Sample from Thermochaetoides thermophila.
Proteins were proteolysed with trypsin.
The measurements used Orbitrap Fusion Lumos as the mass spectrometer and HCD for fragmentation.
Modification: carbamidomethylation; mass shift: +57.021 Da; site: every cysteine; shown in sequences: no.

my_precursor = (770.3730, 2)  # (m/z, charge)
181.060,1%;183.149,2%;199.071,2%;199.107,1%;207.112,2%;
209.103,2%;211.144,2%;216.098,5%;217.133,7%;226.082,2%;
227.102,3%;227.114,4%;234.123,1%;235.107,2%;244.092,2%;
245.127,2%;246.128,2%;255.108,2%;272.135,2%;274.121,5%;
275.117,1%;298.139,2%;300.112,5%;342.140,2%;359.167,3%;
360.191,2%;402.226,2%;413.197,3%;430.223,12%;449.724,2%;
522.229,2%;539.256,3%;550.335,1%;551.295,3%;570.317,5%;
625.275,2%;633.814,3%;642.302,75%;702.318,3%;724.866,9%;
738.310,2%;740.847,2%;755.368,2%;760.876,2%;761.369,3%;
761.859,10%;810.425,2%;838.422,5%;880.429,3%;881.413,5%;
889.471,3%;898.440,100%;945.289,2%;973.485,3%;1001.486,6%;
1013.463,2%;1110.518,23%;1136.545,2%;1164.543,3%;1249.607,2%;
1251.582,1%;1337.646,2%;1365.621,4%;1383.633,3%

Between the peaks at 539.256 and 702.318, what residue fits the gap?
A gap of 163.062 fits tyrosine (Y), residue mass 163.063.

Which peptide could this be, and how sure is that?
LCRPDPVYYSNR (0.99)

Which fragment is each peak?
898.440 = y7, 642.302 = b5, 1110.518 = y9, 430.223 = b3, 761.859 = p-NH3^2+, 1001.486 = b8, 838.422 = b7, 274.121 = b2, 881.413 = y7-NH3, 1365.621 = b11, 413.197 = b3-NH3, 1164.543 = b9, 539.256 = y4, 633.814 = y10^2+, 761.369 = p-H2O^2+, 702.318 = y5, 973.485 = a8, 880.429 = y7-H2O, 359.167 = y3-NH3, 402.226 = a3, 1013.463 = y8, 522.229 = y4-NH3, 625.275 = b5-NH3, 272.135 = y2-NH3, 246.128 = a2, 449.724 = y7^2+, 810.425 = a7, 360.191 = int. PVY, 1251.582 = b10

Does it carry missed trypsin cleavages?
None present.

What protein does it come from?
Mitochondrial import receptor subunit-like protein (CTHT_0062880, G0SE88, Chaetomium thermophilum), residues 159 to 170.

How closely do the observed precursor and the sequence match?
theoretical_mz=770.3723; error=+0.9 ppm.

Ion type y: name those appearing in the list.
y4, y5, y7, y8, y9 and y10.